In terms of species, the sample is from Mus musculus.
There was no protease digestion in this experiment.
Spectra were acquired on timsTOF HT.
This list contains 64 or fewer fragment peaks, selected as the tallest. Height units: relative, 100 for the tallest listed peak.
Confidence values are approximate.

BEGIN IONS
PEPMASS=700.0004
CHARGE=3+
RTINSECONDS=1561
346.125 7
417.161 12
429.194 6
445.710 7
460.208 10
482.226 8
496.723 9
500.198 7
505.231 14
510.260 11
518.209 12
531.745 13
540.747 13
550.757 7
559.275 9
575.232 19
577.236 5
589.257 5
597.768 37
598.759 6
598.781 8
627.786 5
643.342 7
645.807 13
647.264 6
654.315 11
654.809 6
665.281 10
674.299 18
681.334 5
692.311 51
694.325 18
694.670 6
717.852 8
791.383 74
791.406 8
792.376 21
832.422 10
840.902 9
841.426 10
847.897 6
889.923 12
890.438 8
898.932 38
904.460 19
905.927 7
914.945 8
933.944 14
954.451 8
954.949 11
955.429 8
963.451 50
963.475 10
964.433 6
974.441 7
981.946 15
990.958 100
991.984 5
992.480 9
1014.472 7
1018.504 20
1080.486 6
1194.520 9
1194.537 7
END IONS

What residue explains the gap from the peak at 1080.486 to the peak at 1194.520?
The gap comes to 114.034. The residue that fits is asparagine (N), residue mass 114.043.

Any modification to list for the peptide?
Nope.

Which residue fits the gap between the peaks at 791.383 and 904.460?
Measured gap 113.077 versus residue mass 113.084: a match to leucine or isoleucine (L/I).

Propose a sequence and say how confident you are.
ATEDTFKDTANLVKEDSDV
Chance of being right: 99%
Lower-ranked matches: none in contention

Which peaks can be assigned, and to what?
mz,ion
346.125,int. TED
417.161,b4
496.723,b9-NH3++
500.198,b5-H2O
505.231,b9++
518.209,b5
531.745,b10-H2O++
540.747,b10++
589.257,b11-NH3++
597.768,b11++
645.807,b12-NH3++
647.264,b6-H2O
654.315,b12++
665.281,b6
674.299,y6-H2O
692.311,y6
694.325,parent-NH3+++
791.383,y7
832.422,b15++
841.426,y15++
889.923,b16++
898.932,y16++
904.460,y8
954.451,y17-H2O++
954.949,y17-NH3++
963.451,y17++
981.946,b18-H2O++
990.958,b18++
1018.504,y9
1080.486,b10
1194.520,b11

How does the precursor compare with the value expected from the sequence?
That is an error of +2.1 ppm, since the calculated m/z is 699.9989.

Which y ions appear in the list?
y6, y7, y8, y9, y15, y16 and y17.

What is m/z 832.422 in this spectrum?
m/z 832.422 represents b15++, namely the first 15 residues (ATEDTFKDTANLVKE), charge 2+.

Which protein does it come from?
Low-density lipoprotein receptor-related protein 2 (Lrp2, A2ARV4), residues 4642 to 4660.